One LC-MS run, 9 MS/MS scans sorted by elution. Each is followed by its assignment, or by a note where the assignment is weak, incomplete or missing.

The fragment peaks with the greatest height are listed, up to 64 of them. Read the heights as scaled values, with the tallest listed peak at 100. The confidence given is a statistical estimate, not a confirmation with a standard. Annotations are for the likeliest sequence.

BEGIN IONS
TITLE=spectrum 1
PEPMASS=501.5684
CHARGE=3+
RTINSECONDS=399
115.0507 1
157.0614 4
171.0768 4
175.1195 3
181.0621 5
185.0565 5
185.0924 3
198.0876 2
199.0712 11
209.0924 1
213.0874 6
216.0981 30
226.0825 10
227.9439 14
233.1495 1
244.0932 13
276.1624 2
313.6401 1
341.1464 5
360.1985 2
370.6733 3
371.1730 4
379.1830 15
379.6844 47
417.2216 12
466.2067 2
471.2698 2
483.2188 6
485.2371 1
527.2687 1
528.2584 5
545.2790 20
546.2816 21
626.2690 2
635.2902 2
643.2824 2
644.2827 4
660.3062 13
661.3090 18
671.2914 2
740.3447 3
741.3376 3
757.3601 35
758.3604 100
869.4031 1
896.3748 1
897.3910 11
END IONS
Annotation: none
Interpretation: none found
Several fragments fit a peptide of similar m/z: NEPDQGGQR (2+), giving y1 175.12, b2 244.09, b3 341.15, y3 360.20, y4 417.22, y5 545.28, y6 660.31, y7 757.36

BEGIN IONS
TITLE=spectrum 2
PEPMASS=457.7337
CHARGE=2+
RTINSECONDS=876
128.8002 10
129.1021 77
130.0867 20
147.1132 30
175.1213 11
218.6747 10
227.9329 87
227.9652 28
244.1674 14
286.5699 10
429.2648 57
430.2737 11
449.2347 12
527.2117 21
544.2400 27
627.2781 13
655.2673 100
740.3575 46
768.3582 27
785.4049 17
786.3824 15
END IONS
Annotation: none
Interpretation: no peptide assigned

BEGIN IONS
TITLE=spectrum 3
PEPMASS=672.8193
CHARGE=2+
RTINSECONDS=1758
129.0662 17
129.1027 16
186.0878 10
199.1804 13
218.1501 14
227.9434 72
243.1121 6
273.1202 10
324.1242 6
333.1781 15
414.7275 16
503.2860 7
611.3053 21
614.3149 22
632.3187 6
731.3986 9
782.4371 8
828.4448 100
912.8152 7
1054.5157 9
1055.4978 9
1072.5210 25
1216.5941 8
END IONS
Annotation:
1072.52,y8
1216.59,y10 +GS
186.09,b2 +QG
273.12,b3 +S
129.10,y1-H2O
1054.52,y8-H2O
1055.50,y8-NH3
Interpretation: QGSPHQEWFTK
Certainty: possible
Not ruled out: none

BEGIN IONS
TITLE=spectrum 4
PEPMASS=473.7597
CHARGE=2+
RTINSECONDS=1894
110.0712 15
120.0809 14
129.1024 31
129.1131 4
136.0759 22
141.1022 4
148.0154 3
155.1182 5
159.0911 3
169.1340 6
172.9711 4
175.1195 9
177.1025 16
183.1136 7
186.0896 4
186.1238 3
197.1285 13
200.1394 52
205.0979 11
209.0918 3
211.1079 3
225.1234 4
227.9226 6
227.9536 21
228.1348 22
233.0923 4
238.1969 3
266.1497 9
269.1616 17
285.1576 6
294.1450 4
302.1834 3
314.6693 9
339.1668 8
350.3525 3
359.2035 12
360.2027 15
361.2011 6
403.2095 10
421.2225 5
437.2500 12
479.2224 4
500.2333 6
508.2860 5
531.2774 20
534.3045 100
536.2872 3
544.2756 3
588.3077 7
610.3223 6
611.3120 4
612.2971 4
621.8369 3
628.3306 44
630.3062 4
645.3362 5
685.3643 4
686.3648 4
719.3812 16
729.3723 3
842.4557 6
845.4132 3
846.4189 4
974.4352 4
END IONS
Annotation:
269.16,y2 +HL
437.25,y4 +PA
534.30,y5 +P
719.38,y7 +GQ
228.13,b2 +NL
285.16,b3 +G
645.34,y6-NH3
211.11,b2-NH3
200.14,a2
266.15,internal PPA
403.21,internal PPAH
110.07,imm H
Interpretation: NLGQPPAHL
Certainty: likely
Not ruled out: none

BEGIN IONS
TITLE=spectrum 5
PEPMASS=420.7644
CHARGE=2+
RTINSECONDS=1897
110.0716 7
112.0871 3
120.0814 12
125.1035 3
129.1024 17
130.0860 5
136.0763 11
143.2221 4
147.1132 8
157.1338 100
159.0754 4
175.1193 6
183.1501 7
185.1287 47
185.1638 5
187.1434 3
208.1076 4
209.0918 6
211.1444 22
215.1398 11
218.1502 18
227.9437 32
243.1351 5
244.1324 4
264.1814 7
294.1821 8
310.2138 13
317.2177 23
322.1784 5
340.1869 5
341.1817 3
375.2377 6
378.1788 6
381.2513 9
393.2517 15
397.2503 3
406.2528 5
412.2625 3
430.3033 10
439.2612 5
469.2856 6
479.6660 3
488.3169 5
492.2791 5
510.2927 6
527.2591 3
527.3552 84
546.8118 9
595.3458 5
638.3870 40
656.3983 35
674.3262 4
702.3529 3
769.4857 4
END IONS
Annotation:
147.11,y1 +K
218.15,y2 +A
317.22,y3 +V
430.30,y4 +L
527.36,y5 +P
264.18,y5++
656.40,y6 +E
769.49,y7 +L
185.13,b2 +AL
129.10,y1-H2O
130.09,y1-NH3
638.39,y6-H2O
157.13,a2
183.15,internal PL-CO
211.14,internal PL
215.14,internal LE-CO
243.14,internal LE
310.21,internal PLV
322.18,internal LEP-H2O
340.19,internal LEP
381.25,internal PLVA
Interpretation: ALEPLVAK
Certainty: confident
Not ruled out: none
Intensity explained: 70%; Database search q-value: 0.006; Protein match: Aldo-keto reductase family 1 member A1 (Akr1a1, G5AX38); Organism: Heterocephalus glaber

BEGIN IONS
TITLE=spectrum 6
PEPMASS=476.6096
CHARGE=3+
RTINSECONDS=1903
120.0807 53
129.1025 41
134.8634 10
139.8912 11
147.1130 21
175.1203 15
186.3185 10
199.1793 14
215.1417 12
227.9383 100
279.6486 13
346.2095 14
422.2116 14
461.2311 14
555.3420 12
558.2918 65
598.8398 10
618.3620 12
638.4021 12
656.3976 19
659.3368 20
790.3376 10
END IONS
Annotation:
147.11,y1 +K
346.21,y3 +AQ
461.23,y4 +D
558.29,y5 +P
279.65,y5++
659.34,y6 +T
656.40,b6
129.10,y1-H2O
Interpretation: LKEALTLTPDAQK
Certainty: confident
Not ruled out: none
Intensity explained: 41%; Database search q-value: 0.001; Protein match: Transmembrane protein 177 (Tmem177, G5B4R4); Organism: Heterocephalus glaber

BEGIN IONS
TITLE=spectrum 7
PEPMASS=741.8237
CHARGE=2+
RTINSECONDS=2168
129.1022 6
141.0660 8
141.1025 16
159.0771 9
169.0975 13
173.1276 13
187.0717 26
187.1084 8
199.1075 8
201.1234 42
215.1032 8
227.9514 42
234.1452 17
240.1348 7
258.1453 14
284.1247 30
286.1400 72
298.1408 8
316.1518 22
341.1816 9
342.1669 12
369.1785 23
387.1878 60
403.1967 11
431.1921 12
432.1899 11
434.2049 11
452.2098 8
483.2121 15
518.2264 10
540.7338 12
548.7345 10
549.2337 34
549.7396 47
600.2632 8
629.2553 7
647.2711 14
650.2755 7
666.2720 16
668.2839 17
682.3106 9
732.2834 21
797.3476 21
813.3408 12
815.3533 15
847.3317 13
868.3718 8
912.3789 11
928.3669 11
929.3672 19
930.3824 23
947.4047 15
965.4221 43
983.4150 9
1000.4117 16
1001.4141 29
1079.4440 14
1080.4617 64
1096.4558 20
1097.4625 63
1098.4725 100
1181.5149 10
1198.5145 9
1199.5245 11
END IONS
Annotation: none
Interpretation: none found

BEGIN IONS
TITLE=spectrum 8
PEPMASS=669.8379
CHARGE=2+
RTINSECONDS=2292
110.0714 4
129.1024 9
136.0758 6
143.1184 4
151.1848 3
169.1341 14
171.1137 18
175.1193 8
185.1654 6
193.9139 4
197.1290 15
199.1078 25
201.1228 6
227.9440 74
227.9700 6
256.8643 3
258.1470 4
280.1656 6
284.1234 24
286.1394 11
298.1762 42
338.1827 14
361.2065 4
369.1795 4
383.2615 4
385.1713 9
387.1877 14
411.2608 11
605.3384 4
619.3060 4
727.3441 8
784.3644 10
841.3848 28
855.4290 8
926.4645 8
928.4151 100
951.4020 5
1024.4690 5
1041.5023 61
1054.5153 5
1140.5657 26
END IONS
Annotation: none
Interpretation: unassigned

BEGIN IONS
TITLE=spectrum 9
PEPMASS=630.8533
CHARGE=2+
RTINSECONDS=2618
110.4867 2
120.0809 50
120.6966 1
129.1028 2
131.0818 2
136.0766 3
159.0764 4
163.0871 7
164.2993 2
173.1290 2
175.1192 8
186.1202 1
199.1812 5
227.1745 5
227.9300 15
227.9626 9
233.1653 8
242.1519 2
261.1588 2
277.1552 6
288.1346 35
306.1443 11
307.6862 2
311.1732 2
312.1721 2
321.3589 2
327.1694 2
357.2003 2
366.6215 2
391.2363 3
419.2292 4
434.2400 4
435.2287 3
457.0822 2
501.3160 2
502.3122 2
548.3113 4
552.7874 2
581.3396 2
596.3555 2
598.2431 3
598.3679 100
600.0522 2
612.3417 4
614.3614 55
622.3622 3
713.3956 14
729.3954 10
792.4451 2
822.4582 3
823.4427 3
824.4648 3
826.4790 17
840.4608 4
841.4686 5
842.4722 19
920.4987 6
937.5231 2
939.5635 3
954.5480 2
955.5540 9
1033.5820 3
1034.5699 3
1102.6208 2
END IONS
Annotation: none
Interpretation: no reliable match

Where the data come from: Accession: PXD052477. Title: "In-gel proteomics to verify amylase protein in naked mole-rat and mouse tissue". Organisms in this study: Mus musculus and Heterocephalus glaber. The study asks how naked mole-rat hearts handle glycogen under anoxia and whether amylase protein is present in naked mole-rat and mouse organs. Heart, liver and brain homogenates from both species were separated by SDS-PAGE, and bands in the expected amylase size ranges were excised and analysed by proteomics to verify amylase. Recorded for this sample: extract: in-gel tryptic digest. Digested with trypsin. Which instrument and fragmentation? Orbitrap Exploris 480 and HCD.